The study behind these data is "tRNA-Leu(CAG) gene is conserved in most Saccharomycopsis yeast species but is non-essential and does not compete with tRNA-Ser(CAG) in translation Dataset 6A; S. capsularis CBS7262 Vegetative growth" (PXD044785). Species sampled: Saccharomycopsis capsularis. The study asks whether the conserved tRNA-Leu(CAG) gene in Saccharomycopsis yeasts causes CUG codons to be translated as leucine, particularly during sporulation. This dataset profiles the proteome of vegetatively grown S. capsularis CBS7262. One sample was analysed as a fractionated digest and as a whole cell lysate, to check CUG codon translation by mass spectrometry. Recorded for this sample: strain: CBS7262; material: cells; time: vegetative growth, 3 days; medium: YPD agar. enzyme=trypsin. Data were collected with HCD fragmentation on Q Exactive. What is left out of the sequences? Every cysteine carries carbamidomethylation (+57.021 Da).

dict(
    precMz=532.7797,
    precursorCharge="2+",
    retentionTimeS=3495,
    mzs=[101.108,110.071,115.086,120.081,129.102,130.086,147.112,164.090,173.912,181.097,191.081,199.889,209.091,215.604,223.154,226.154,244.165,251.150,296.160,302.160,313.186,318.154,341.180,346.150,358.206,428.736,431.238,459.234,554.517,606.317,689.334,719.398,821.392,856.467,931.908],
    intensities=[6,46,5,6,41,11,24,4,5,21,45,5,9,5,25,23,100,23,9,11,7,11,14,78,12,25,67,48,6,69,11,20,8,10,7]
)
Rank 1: (-17.03)-QPHIFTNPK
Match probability: 99%
Calculated monoisotopic mass: 1063.5451 Da
Mass error: -0.2 ppm
Matched intensity: 92%
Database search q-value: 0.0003
Source protein: RP41 (DASC09_014330, A0AAV5QIY5)
Position in protein: 16-24
Peak labels:
101.108,imm(K)
110.071,imm(H)
120.081,imm(F)
129.102,y1-H2O+
130.086,y1-NH3+
147.112,y1+
181.097,a2+
191.081,b2-H2O+
209.091,b2+
223.154,internal HI-CO
226.154,y2-H2O+
244.165,y2+
251.150,internal HI
318.154,a3+
341.180,y3-NH3+
346.150,b3+
358.206,y3+
428.736,y7++
431.238,a4+
459.234,b4+
606.317,y5+
689.334,b6-H2O+
719.398,y6+
821.392,b7+
856.467,y7+